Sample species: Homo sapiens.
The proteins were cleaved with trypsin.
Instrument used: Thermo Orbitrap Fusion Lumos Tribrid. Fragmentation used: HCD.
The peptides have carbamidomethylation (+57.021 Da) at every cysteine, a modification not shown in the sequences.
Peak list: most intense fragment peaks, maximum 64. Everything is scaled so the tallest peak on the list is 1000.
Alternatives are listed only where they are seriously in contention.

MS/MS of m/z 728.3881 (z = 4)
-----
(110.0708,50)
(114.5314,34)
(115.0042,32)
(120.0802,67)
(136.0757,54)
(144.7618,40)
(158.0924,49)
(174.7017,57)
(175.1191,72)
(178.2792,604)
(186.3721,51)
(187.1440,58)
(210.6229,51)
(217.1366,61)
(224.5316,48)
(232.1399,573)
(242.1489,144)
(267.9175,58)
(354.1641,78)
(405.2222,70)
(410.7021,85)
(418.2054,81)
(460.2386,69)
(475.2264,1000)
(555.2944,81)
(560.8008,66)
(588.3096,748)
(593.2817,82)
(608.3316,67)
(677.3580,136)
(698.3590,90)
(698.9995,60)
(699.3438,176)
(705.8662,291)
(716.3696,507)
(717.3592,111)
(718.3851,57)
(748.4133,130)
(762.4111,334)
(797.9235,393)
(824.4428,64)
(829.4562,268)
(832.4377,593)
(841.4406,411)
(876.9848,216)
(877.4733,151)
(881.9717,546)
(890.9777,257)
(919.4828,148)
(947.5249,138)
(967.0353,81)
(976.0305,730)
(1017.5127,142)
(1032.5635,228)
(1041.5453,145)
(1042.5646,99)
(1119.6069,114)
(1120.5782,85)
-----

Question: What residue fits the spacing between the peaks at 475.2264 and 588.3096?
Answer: The observed gap, 113.0832, agrees with the residue mass of leucine or isoleucine (L/I), 113.0841.

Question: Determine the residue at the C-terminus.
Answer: Arginine, written R.

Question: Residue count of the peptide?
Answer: 28 residues long.

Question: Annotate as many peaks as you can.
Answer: 175.1191 -> y1; 232.1399 -> y2; 418.2054 -> y4; 475.2264 -> y5; 588.3096 -> y6; 716.3696 -> y7; 829.4562 -> y8; 1017.5127 -> y10; 593.2817 -> b5; 354.1641 -> b6^2+; 410.7021 -> b7^2+; 919.4828 -> b8; 460.2386 -> b8^2+; 1032.5635 -> b9; 1119.6069 -> b10; 677.3580 -> b12^2+; 705.8662 -> b13^2+; 762.4111 -> b14^2+; 797.9235 -> b15^2+; 841.4406 -> b16^2+; 890.9777 -> b17^2+; 947.5249 -> b18^2+; 976.0305 -> b19^2+; 1041.5453 -> b20^2+; 158.0924 -> y1-17; 698.3590 -> y7-18; 699.3438 -> y7-17; 832.4377 -> b16-18^2+; 881.9717 -> b17-18^2+; 967.0353 -> b19-18^2+; 242.1489 -> int(LQ); 405.2222 -> int(PHGI); 110.0708 -> imm(H)

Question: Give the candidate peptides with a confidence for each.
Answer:
1. SRPHDNIVISPHGIASVLGMLQLGADGR (very strong, 99%)

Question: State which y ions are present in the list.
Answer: y1, y2, y4, y5, y6, y7, y8 and y10.

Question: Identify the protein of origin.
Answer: Glia-derived nexin (SERPINE2, P07093), residues 45 to 72.

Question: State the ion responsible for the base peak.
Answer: Peak m/z 475.2264 -> y5: the last 5 residues (GADGR), charge 1+.